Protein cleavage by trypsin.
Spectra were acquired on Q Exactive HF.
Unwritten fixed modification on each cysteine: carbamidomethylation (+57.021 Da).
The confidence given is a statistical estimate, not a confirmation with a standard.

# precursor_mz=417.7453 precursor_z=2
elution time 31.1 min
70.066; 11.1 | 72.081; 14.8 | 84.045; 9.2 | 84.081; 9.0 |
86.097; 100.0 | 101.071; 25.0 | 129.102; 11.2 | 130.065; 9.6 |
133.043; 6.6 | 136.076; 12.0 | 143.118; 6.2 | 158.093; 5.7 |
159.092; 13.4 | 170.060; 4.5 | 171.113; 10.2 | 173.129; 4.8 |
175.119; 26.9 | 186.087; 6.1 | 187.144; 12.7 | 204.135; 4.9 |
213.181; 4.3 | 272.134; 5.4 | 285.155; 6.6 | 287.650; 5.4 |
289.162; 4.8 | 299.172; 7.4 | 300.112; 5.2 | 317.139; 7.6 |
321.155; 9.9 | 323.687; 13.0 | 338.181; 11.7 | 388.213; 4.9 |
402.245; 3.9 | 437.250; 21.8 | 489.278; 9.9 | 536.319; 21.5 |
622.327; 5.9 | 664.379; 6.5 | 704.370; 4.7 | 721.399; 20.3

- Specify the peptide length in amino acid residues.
  7 residues.

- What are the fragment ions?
  y(1) +R = 175.12 | y(2) +Y = 338.18 | y(3) +V = 437.25 | y(4) +V = 536.32 | y(5) +Q = 664.38 | y(6) +G = 721.40 | b(2) +LG = 171.11 | b(3) +Q = 299.17 | y(1)-NH3 = 158.09 | y(2)-NH3 = 321.16 | y(6)-NH3 = 704.37 | a(2) = 143.12 | internal-GQ = 186.09 | internal-GQV = 285.16 | imm V = 72.08 | imm Q-NH3 = 84.05 | imm L/I = 86.10 | imm Q = 101.07 | imm Y = 136.08

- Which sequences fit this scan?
  LGQVVYR (confidence 0.99)

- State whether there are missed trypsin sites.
  Zero missed sites.